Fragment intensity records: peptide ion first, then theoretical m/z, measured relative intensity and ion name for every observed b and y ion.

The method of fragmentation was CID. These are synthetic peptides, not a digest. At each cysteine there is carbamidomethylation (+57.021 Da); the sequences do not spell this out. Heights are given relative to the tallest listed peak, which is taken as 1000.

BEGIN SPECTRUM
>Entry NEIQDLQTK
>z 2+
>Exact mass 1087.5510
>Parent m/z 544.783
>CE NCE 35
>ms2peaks
244.093(440) b2
245.155(36) y4++
248.160(90) y2
302.669(1) y5++
357.177(547) b3
366.698(10) y6++
376.219(114) y3
423.240(53) y7++
485.235(80) b4
487.761(28) y8++
489.303(120) y4
600.262(66) b5
604.330(335) y5
713.346(75) b6
732.389(969) y6
841.405(85) b7
845.473(1000) y7
942.453(46) b8
974.515(6) y8
END SPECTRUM

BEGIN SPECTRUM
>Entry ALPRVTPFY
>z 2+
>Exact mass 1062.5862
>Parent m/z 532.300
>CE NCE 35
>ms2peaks
182.081(250) y1
185.128(71) b2
329.150(34) y2
368.229(25) b7++
391.713(3) y6++
426.202(648) y3
438.282(47) b4
440.240(798) y7++
441.763(1000) b8++
496.782(13) y8++
527.250(17) y4
537.351(6) b5
626.318(12) y5
638.398(660) b6
735.451(8) b7
782.420(6) y6
879.472(376) y7
882.520(594) b8
END SPECTRUM

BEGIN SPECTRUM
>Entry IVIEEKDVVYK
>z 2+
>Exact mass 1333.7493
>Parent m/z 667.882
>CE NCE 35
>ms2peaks
213.160(75) b2
310.176(134) y2
312.174(6) y5++
326.244(27) b3
376.221(3) y6++
409.245(72) y3
414.229(2) b7++
440.742(9) y7++
455.286(34) b4
463.763(2) b8++
505.264(35) y8++
508.313(136) y4
513.297(8) b9++
561.806(1000) y9++
584.329(35) b5
594.829(25) b10++
611.340(218) y10++
623.340(143) y5
712.424(19) b6
751.435(131) y6
827.451(142) b7
880.477(190) y7
926.519(43) b8
1009.520(222) y8
1025.588(121) b9
1122.604(290) y9
1188.651(72) b10
1221.672(11) y10
END SPECTRUM

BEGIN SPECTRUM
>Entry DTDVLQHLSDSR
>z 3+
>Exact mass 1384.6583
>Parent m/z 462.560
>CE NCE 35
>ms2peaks
175.119(3) y1
189.093(80) y3++
217.082(120) b2
232.609(2) y4++
262.151(120) y2
332.109(51) b3
357.680(67) y6++
377.178(24) y3
405.193(13) b7++
421.709(107) y7++
431.177(77) b4
464.210(8) y4
478.251(396) y8++
505.251(25) b9++
527.786(254) y9++
544.261(30) b5
562.765(44) b10++
577.294(15) y5
585.299(1000) y10++
635.823(26) y11++
672.320(11) b6
714.353(8) y6
809.379(4) b7
842.411(2) y7
922.463(1) b8
END SPECTRUM

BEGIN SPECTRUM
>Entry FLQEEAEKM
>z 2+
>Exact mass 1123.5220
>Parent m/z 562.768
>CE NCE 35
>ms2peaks
261.160(488) b2
278.153(317) y2
304.141(60) y5++
389.218(107) b3
407.196(319) y3
432.692(250) y7++
478.233(119) y4
488.243(959) b8++
489.234(1000) y8++
518.261(222) b4
607.276(99) y5
647.304(97) b5
718.341(109) b6
736.318(254) y6
847.383(415) b7
864.377(440) y7
975.478(450) b8
977.461(38) y8
END SPECTRUM

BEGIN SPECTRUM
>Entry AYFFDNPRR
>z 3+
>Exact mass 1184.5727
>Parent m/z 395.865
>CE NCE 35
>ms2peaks
166.114(1) y2++
175.119(2) y1
214.640(1) y3++
235.108(122) b2
271.662(27) y4++
329.175(11) y5++
331.220(1) y2
382.176(17) b3
402.709(46) y6++
428.273(1) y3
476.243(1000) y7++
506.238(1) b8++
529.245(3) b4
542.316(1) y4
557.775(33) y8++
644.271(2) b5
657.343(1) y5
758.314(1) b6
END SPECTRUM

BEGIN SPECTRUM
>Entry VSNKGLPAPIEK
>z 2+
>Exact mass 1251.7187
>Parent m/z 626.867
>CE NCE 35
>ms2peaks
187.108(7) b2
276.155(41) y2
300.179(4) b6++
301.151(29) b3
384.224(4) b8++
384.237(4) y7++
389.239(31) y3
429.246(98) b4
476.795(77) y9++
486.267(369) b5
486.292(369) y4
489.293(8) b10++
533.816(212) y10++
553.814(14) b11++
557.329(38) y5
577.332(198) y11++
599.351(533) b6
654.382(1000) y6
696.404(27) b7
767.441(337) b8
767.466(337) y7
824.488(918) y8
864.494(13) b9
952.583(64) y9
977.578(94) b10
1066.625(33) y10
1106.620(108) b11
1153.658(2) y11
END SPECTRUM

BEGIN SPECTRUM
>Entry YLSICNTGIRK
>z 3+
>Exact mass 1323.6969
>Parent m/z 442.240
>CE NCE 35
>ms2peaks
147.113(12) y1
208.653(1) y3++
237.163(8) y4++
277.155(1000) b2
287.687(12) y5++
303.214(7) y2
344.709(81) y6++
364.187(71) b3
416.298(31) y3
424.724(267) y7++
473.319(45) y4
477.271(6) b4
524.782(38) y9++
574.367(13) y5
581.324(600) y10++
589.803(10) b10++
637.301(1) b5
688.410(11) y6
751.344(1) b6
848.441(14) y7
852.392(1) b7
909.413(1) b8
961.525(1) y8
END SPECTRUM

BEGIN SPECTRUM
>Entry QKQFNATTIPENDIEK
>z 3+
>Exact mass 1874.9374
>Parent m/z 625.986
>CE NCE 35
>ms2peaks
195.123(1) y3++
257.161(10) b2
276.155(3) y2
359.188(4) b6++
374.180(13) y6++
385.219(5) b3
389.239(8) y3
409.711(20) b7++
422.706(368) y7++
460.235(77) b8++
479.248(42) y8++
504.266(26) y4
516.777(273) b9++
529.772(8) y9++
532.288(11) b4
565.304(6) b10++
580.296(23) y10++
618.309(9) y5
629.825(2) b11++
646.331(7) b5
672.836(4) y12++
717.368(10) b6
744.360(11) b13++
746.370(6) y13++
747.352(19) y6
810.399(8) y14++
818.416(19) b7
844.405(1000) y7
865.423(14) b15++
874.447(3) y15++
919.463(35) b8
957.489(41) y8
1032.547(94) b9
1058.536(37) y9
1129.600(1) b10
1159.584(4) y10
1230.621(1) y11
END SPECTRUM

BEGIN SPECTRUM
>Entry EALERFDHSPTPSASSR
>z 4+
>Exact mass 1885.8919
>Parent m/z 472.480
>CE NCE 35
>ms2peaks
175.095(38) y3++
175.119(38) y1
201.087(12) b2
210.614(54) y4++
254.130(1) y5++
262.151(54) y2
300.161(6) b5++
302.656(1000) y6++
314.171(7) b3
333.495(1) b8+++
342.837(6) y10+++
349.183(383) y3
353.180(7) y7++
362.505(22) b9+++
373.695(7) b6++
381.179(5) y11+++
394.856(9) b10+++
420.220(360) y4
428.539(73) b11+++
443.214(30) b4
445.222(28) y9++
460.890(73) b12+++
482.236(5) y13+++
489.900(134) b13+++
499.738(3) b8++
507.252(318) y5
513.579(54) b14+++
513.752(54) y10++
525.250(29) y14+++
542.590(40) b15+++
562.945(81) y15+++
571.265(25) y11++
571.601(25) b16+++
586.624(45) y16+++
591.781(5) b10++
599.315(6) b5
604.305(170) y6
642.304(583) b11++
644.799(57) y12++
690.831(3) b12++
705.353(19) y7
722.850(5) y13++
734.347(78) b13++
746.383(1) b6
769.865(40) b14++
787.371(4) y14++
813.381(1) b15++
861.410(2) b7
998.469(1) b8
END SPECTRUM

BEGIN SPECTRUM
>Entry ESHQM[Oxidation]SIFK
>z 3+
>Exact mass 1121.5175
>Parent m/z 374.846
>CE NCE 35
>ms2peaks
147.113(222) y1
204.136(34) y3++
217.082(60) b2
247.652(57) y4++
294.181(1000) y2
321.170(83) y5++
354.141(120) b3
358.637(76) b6++
385.199(64) y6++
407.265(322) y3
415.179(540) b7++
453.729(80) y7++
482.199(499) b4
488.713(90) b8++
494.297(459) y4
497.245(112) y8++
629.235(3) b5
641.333(8) y5
716.267(10) b6
829.351(10) b7
END SPECTRUM